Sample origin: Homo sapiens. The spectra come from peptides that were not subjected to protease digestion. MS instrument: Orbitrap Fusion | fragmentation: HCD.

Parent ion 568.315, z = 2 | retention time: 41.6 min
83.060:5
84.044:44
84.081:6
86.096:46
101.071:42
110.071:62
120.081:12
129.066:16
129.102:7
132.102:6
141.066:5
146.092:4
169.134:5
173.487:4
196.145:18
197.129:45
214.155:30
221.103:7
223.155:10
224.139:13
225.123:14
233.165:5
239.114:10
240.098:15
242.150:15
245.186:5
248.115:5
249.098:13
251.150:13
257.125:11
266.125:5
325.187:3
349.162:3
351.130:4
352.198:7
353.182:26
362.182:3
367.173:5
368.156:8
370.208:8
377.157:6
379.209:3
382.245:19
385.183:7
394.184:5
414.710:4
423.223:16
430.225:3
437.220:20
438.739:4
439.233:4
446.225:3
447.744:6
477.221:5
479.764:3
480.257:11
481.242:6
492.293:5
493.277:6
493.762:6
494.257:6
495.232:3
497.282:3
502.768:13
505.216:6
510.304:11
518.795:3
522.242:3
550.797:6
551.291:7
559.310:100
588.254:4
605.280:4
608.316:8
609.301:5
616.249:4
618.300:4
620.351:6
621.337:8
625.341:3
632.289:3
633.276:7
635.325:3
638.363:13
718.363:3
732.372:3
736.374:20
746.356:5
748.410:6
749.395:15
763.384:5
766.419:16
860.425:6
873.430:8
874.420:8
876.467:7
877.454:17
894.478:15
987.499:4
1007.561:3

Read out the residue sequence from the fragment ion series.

The precursor appears at m/z 568.315 with charge 2+; its neutral mass is 1134.615 Da.

Series: y; read from: C-terminus; start: water plus a proton (19.018):
y1 132.102: +113.084 = L/I
y2 245.186: +113.084 = L/I
y3 382.245: +137.059 = H
y4 510.304: +128.059 = Q
y5 638.363: +128.059 = Q
y6 766.419: +128.056 = Q
y7 894.478: +128.059 = Q
y8 1007.561: +113.083 = L/I
Step from the final y ion to the whole peptide (MH+): 128.06 = Q

Beginning at a proton (1.007), read the b ions from the N-terminus:
b2 242.150: +241.143 = a gap that may be L/I + Q (this step gives no order)
b3 370.208: +128.058 = Q

Peptide match QLQQQQHLL; calc. mass 1134.615 Da. The steps do not tell L from I, so the letters chosen there are not shown by the ladders.

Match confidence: 0.99
Peak annotations: 84.044 (immonium Q-NH3); 86.096 (immonium L/I); 101.071 (a1); 110.071 (immonium H); 132.102 (y1); 214.155 (a2); 223.155 (int HL-CO); 224.139 (b2-H2O); 225.123 (b2-NH3); 242.150 (b2); 245.186 (y2); 251.150 (int HL); 257.125 (int QQ); 266.125 (int QH); 352.198 (b3-H2O); 353.182 (b3-NH3); 370.208 (b3); 379.209 (int QHL); 382.245 (y3); 385.183 (int QQQ); 394.184 (int QQH); 437.220 (b7-H2O 2+); 439.233 (y7-NH3 2+); 446.225 (b7 2+); 447.744 (y7 2+); 480.257 (b4-H2O); 481.242 (b4-NH3); 492.293 (y4-H2O); 493.277 (y4-NH3); 493.762 (b8-H2O 2+); 494.257 (b8-NH3 2+); 502.768 (b8 2+); 510.304 (y4); 522.242 (int QQQH); 559.310 (prec-H2O 2+); 608.316 (b5-H2O); 609.301 (b5-NH3); 621.337 (y5-NH3); 638.363 (y5); 736.374 (b6-H2O); 749.395 (y6-NH3); 766.419 (y6); 873.430 (b7-H2O); 874.420 (b7-NH3); 877.454 (y7-NH3); 894.478 (y7); 987.499 (b8-NH3); 1007.561 (y8)